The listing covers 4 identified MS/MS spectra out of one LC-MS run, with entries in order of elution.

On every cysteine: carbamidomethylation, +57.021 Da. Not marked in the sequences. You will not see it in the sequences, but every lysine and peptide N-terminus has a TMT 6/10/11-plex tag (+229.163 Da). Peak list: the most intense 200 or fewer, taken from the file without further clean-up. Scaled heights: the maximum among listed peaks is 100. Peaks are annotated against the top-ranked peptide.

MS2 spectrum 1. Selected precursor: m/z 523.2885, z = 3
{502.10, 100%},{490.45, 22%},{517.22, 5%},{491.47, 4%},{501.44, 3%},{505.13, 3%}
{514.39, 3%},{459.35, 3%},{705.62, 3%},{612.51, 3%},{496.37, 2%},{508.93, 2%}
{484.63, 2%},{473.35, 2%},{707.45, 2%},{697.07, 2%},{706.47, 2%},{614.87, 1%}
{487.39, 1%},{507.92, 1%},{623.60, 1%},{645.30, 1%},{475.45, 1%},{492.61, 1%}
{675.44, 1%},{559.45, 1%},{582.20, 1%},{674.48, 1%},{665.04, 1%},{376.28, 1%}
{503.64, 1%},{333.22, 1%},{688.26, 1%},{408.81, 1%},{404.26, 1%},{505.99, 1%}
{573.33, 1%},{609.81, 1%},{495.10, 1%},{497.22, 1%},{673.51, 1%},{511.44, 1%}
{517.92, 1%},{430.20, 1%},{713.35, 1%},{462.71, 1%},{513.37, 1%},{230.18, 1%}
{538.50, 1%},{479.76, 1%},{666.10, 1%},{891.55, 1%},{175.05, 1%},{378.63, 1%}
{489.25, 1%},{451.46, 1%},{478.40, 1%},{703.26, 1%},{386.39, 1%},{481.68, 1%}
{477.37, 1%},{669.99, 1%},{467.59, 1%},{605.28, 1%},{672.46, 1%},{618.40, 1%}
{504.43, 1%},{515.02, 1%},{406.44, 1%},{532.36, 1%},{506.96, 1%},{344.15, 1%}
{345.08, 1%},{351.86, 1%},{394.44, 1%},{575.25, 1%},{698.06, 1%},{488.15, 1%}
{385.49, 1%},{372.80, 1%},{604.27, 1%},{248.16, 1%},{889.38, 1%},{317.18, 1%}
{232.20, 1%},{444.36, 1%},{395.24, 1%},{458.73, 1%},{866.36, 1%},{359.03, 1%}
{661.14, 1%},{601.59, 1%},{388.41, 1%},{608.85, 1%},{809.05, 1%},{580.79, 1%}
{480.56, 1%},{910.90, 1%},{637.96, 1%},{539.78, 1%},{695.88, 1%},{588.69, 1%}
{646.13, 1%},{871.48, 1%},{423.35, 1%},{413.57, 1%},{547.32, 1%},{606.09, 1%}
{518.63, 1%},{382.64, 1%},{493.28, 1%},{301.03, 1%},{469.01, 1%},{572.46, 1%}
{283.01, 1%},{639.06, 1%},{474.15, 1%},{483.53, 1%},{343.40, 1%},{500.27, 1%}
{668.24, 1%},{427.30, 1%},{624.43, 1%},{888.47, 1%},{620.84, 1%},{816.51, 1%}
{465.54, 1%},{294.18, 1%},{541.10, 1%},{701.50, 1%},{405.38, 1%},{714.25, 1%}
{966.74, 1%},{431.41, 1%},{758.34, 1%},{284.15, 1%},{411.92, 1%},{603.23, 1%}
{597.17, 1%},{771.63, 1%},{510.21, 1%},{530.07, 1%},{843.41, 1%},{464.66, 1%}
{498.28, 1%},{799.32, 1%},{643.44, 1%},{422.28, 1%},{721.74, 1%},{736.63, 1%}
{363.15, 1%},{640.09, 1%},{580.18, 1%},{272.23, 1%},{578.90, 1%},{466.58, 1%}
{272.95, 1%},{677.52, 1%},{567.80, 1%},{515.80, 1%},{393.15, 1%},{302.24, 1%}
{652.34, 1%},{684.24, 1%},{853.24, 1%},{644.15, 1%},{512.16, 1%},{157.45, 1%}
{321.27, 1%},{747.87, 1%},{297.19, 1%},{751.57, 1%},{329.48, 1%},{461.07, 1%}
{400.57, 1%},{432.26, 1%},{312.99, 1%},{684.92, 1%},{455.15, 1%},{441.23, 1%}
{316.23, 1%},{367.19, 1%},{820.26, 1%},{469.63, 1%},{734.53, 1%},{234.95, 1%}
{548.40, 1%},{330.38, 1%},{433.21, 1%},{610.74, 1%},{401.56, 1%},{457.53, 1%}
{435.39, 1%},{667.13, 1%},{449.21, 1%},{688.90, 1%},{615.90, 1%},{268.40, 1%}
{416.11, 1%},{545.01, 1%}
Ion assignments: {"612.51": "y8++"}
Peptide call: DKNESLTM[Oxidation]R
Conf.: very likely
Alternatives: none in contention
Mods: oxidation on M8
Formula: C59[13C]8H116N16[15N]2O22S
Organism: Homo sapiens

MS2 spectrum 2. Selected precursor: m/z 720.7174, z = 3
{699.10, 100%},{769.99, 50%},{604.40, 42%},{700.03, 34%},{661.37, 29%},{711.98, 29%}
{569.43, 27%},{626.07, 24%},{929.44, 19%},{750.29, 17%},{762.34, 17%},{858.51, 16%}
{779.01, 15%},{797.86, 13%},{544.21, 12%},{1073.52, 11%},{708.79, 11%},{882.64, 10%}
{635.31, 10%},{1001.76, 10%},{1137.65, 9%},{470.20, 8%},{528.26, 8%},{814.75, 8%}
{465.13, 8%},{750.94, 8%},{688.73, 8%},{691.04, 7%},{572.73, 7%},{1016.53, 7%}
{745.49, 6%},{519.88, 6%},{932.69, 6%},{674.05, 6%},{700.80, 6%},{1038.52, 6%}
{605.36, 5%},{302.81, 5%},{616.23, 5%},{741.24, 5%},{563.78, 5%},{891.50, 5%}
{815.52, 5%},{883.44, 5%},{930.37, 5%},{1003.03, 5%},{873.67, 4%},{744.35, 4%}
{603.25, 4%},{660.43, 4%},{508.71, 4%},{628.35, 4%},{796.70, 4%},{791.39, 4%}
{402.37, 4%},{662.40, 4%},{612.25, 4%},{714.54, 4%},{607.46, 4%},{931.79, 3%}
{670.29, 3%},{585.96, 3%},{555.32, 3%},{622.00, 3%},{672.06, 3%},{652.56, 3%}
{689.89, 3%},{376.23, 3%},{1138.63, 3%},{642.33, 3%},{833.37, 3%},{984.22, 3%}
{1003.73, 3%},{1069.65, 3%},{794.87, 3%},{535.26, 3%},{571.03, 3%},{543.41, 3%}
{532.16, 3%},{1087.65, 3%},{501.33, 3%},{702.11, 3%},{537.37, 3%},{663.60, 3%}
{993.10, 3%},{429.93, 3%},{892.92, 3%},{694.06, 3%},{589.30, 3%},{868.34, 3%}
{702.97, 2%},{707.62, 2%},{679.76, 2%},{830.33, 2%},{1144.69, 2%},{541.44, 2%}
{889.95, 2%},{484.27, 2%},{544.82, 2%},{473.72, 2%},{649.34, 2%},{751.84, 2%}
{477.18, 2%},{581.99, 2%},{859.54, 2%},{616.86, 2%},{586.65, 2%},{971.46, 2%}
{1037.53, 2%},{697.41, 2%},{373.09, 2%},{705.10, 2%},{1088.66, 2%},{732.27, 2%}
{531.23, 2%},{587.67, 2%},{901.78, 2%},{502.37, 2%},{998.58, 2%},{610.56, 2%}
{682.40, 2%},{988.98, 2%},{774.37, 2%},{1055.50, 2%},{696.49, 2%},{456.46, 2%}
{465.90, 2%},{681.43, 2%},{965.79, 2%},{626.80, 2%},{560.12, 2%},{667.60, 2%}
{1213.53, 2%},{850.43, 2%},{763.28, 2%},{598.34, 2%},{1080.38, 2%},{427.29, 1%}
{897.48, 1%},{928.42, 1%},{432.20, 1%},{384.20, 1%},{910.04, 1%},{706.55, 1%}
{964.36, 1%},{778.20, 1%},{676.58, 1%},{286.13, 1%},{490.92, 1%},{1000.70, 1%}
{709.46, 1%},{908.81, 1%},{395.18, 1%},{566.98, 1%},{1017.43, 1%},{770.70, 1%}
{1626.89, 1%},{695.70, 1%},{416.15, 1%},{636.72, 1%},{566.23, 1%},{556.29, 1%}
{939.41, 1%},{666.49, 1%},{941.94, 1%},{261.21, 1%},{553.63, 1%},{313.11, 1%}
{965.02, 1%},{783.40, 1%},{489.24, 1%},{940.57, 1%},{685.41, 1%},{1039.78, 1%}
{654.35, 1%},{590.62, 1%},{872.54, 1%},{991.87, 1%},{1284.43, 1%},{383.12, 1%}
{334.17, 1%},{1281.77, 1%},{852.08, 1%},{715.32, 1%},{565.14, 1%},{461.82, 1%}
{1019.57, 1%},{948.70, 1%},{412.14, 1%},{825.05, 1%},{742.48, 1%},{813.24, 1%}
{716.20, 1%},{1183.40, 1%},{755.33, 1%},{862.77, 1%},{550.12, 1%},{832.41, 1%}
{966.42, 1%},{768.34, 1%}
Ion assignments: {"376.23": "y1 +K", "604.40": "y3 +PM", "661.37": "y4 +G", "762.34": "y5 +T", "891.50": "y6 +E", "1087.65": "y8 +PV", "544.21": "y8++", "1144.69": "y9 +G", "708.79": "y12++ +LAS", "858.51": "b7", "929.44": "b8 +A", "1016.53": "b9 +S", "508.71": "b9++", "1073.52": "b10 +G", "635.31": "b12++ +PV", "750.29": "b14++ +ET", "779.01": "b15++ +G", "892.92": "b17++ +PM", "484.27": "b3-H2O", "528.26": "b10-H2O++", "769.99": "b15-H2O++", "605.36": "y3 isotope", "662.40": "y4 isotope", "763.28": "y5 isotope", "859.54": "b7 isotope", "930.37": "b8 isotope", "1017.43": "b9 isotope", "1088.66": "y8 isotope"}
Peptide call: SGQGDALASGPVETGPMK
Conf.: near certain
Alternatives: none in contention
Mods: only the fixed ones
Formula: C86[13C]8H156N22[15N]2O31S
Organism: Homo sapiens

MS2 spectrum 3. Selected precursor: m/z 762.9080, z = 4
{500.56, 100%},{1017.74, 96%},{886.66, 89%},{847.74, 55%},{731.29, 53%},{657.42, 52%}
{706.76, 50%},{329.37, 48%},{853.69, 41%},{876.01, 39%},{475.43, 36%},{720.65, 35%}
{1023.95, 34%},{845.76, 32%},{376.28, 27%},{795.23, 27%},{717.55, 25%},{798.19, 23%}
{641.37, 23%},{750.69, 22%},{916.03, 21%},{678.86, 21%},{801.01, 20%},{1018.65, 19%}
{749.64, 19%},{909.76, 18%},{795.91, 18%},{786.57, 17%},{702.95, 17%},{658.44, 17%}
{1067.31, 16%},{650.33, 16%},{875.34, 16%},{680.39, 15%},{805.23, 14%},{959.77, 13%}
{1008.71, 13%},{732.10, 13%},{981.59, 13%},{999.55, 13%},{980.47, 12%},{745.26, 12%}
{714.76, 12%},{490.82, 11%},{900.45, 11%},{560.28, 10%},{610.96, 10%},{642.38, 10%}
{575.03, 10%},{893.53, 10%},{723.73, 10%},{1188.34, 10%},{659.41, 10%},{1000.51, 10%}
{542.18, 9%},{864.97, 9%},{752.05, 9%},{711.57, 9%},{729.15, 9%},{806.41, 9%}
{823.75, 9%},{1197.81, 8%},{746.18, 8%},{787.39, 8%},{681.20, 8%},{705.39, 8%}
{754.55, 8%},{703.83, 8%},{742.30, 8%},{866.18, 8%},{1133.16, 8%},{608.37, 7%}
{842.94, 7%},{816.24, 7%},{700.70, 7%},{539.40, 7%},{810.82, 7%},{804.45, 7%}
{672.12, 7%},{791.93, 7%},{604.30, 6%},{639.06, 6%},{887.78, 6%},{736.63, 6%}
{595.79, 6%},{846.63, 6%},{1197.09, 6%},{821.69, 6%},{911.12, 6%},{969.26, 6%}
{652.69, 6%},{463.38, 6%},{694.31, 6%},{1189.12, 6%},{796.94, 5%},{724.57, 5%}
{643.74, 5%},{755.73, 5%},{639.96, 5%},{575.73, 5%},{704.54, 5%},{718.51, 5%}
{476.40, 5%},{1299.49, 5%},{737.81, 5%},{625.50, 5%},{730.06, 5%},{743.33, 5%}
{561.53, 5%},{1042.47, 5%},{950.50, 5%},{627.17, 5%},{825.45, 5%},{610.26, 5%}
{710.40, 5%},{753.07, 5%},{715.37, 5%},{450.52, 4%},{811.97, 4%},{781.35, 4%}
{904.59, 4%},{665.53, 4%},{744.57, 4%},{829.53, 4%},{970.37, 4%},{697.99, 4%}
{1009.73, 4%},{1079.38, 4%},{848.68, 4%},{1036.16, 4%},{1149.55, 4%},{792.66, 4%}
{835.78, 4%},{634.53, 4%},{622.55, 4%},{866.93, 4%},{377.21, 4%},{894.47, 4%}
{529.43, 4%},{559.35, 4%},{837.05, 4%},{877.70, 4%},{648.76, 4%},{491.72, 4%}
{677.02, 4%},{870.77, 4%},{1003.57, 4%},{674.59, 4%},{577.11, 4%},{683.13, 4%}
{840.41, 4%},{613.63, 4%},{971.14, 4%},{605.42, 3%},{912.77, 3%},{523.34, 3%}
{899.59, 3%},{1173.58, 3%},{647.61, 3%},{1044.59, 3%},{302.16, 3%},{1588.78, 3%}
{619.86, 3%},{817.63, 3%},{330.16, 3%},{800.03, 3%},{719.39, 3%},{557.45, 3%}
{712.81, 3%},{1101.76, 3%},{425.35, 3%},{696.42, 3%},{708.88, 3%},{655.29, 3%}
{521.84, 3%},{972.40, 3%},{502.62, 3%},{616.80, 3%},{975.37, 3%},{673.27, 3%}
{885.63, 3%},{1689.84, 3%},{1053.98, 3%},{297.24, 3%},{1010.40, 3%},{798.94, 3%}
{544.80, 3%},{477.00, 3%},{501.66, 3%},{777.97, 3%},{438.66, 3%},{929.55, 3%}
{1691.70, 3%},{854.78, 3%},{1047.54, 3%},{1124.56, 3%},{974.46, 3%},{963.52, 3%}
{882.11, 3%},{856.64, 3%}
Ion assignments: {"376.28": "y1 +K", "463.38": "y2 +S", "560.28": "y3 +P", "657.42": "y4 +P", "329.37": "y4++", "786.57": "y5 +E", "899.59": "y6 +I", "680.39": "y10++", "731.29": "y11++ +T", "886.66": "y14++ +QLA", "893.53": "b7", "980.47": "b8 +S", "575.03": "b10++ +PA", "702.95": "b13++ +AGQ", "1588.78": "b15 +LA", "795.23": "b15++", "1689.84": "b16 +T", "845.76": "b16++", "641.37": "b5-H2O", "750.69": "b14-H2O++", "377.21": "y1 isotope", "642.38": "b5-H2O isotope", "658.44": "y4 isotope", "787.39": "y5 isotope", "894.47": "b7 isotope"}
Peptide call: GAMVASFSPAAGQLATPESFIEPPSK
Conf.: near certain
Alternatives: none in contention
Mods: only the fixed ones
Formula: C132[13C]8H220N30[15N]2O41S
Organism: Homo sapiens

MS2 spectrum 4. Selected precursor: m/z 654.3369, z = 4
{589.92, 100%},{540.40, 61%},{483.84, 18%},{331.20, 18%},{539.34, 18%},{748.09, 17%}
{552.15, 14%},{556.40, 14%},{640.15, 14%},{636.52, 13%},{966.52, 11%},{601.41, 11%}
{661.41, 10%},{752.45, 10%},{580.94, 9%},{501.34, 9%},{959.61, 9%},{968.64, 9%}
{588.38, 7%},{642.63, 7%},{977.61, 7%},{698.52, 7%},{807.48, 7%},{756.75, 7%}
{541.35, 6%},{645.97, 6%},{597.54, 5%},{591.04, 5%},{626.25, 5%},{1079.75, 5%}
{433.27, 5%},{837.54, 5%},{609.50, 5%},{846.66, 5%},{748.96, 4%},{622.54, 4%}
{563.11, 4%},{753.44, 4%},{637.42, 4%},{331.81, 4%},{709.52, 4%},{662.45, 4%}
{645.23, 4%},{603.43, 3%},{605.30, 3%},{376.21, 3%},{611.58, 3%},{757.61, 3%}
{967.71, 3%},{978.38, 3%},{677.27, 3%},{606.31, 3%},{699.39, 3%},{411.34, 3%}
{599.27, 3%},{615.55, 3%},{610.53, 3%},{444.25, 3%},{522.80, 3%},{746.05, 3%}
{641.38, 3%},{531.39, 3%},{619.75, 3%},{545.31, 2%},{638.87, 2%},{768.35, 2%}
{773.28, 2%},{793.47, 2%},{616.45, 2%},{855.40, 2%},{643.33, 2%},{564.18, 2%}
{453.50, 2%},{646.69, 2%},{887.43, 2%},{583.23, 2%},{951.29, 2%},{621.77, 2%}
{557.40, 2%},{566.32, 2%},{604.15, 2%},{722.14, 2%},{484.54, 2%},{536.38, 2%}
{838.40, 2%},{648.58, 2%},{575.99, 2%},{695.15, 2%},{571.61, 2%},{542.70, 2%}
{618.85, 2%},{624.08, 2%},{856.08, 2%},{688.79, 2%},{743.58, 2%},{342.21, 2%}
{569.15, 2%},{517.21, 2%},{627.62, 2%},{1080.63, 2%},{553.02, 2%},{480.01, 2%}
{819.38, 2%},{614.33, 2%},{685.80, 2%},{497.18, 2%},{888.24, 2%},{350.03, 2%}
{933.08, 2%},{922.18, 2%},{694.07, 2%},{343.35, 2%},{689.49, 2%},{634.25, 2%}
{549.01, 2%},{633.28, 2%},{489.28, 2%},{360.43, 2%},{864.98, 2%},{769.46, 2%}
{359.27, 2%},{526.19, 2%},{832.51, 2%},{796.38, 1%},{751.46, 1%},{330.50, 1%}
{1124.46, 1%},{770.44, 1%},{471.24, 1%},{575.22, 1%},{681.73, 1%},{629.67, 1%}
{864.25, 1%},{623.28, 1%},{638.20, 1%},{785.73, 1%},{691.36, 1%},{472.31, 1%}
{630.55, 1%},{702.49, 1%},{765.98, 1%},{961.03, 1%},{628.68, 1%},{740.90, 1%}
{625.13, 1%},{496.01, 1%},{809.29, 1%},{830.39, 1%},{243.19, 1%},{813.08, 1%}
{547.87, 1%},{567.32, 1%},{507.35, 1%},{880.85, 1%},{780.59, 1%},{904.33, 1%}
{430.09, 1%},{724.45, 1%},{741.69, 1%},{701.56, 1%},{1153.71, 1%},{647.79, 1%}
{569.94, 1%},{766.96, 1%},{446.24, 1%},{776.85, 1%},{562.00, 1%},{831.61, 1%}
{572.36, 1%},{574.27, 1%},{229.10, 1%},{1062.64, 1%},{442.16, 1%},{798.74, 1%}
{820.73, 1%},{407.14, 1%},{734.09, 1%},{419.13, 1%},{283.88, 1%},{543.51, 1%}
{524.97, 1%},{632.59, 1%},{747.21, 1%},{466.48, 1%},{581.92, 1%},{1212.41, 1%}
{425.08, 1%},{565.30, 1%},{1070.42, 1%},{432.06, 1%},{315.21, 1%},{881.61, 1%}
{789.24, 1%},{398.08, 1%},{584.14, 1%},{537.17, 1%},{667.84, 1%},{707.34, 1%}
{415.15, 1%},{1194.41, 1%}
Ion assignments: {"376.21": "y1 +K", "433.27": "y2 +G", "661.41": "y4 +PM", "331.20": "y4++", "887.43": "y6 +PE", "501.34": "y7++ +N", "552.15": "y8++ +T", "601.41": "y9++ +V", "959.61": "b6-H2O", "748.09": "b11-H2O++", "968.64": "b15-H2O++", "662.45": "y4 isotope"}
Peptide call: LEWDGFFSTTVTNPEPMGK
Conf.: very likely
Alternatives: none in contention
Mods: only the fixed ones
Formula: C114[13C]8H182N24[15N]2O35S
Organism: Homo sapiens

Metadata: Sample from Homo sapiens. Experimental condition: fraction: 18. The digest was prepared with trypsin. Fragmentation by CID; spectra measured on Orbitrap Fusion Lumos. MS2 resolution: low (0.5 m/z tolerance).